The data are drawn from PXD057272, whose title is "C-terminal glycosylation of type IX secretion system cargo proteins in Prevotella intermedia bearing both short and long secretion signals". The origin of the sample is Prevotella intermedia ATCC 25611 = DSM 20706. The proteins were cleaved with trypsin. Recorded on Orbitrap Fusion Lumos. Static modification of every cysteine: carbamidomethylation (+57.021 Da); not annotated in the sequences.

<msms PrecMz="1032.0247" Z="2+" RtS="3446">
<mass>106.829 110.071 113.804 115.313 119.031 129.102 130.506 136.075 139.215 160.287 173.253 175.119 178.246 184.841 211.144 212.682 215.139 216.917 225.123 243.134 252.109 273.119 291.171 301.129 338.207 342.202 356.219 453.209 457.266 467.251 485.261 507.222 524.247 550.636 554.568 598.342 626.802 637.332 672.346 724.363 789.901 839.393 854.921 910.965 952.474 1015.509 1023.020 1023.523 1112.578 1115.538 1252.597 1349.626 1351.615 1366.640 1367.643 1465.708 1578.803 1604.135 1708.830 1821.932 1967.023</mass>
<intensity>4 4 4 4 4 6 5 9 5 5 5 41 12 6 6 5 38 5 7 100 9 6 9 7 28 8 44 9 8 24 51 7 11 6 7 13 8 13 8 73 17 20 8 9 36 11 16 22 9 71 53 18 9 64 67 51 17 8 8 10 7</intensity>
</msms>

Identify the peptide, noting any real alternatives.
ELLEIVNHYLDSLAYDR 99%

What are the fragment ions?
243.134 = b2 | 724.363 = y6 | 1115.538 = y9 | 1367.643 = y11 M+1 | 1366.640 = y11 | 1252.597 = y10 | 1465.708 = y12 | 485.261 = b4 | 356.219 = b3 | 175.119 = y1 | 215.139 = a2 | 952.474 = y8 | 338.207 = b3-H2O | 467.251 = b4-H2O | 1023.523 = parent-NH3++ | 839.393 = y7 | 789.901 = y13++ | 1578.803 = y13 | 1023.020 = parent-H2O++ | 598.342 = b5 | 637.332 = y5 | 524.247 = y4 | 453.209 = y3 | 252.109 = int(NH) | 136.075 = immonium Y | 910.965 = y15++ | 626.802 = y10++ | 457.266 = a4 | 342.202 = int(EIV) | 507.222 = y4-NH3 | 301.129 = int(HY) | 225.123 = b2-H2O | 273.119 = y2-NH3 | 110.071 = immonium H

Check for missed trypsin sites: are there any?
No.